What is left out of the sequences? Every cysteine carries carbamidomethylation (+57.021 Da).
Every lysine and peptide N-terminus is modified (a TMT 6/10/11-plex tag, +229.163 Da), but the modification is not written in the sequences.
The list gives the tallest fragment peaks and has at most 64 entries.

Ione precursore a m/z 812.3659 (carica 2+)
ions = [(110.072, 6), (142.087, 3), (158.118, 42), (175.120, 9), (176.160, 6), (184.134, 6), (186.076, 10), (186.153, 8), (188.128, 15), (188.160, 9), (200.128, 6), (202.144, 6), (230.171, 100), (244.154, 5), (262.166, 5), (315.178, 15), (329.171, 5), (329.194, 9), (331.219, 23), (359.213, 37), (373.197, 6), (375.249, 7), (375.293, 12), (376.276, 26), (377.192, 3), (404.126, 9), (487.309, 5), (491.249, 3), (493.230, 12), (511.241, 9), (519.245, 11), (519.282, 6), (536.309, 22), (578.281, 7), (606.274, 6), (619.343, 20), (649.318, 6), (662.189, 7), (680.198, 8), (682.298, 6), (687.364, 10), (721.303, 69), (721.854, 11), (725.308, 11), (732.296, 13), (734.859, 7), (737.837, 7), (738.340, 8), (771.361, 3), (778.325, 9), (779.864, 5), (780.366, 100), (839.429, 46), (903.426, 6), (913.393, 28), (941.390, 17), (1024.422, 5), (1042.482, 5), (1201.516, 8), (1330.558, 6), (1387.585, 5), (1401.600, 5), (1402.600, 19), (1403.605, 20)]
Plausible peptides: {"ECSDGYM(+15.99)CK": "99%"}
Chemical formula: C60[13C]8H108N14[15N]2O23S3 | Calculated mass: 1622.7144 Da | Matched intensity: 58% | Bond coverage: 8 of 8 | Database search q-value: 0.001 | Observed mass: 1622.717 Da
Peaks accounted for:
230.171 → tag ion
331.219 → a(1)
359.213 → b(1)
376.276 → y(1)
491.249 → a(2)
519.245 → b(2)
519.282 → y(2)-NH3
536.309 → y(2)
578.281 → a(3)
606.274 → b(3)
619.343 → y(3)-CH4SO
721.303 → b(4)
778.325 → b(5)
780.366 → prec-CH4SO++
839.429 → y(5)-CH4SO
903.426 → y(5)
913.393 → a(6)
941.390 → b(6)
1024.422 → b(7)-CH4SO
1201.516 → y(8)-CH4SO

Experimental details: The sample comes from Mus musculus. Protein digestion was performed with trypsin. Instrument: Q Exactive, HCD.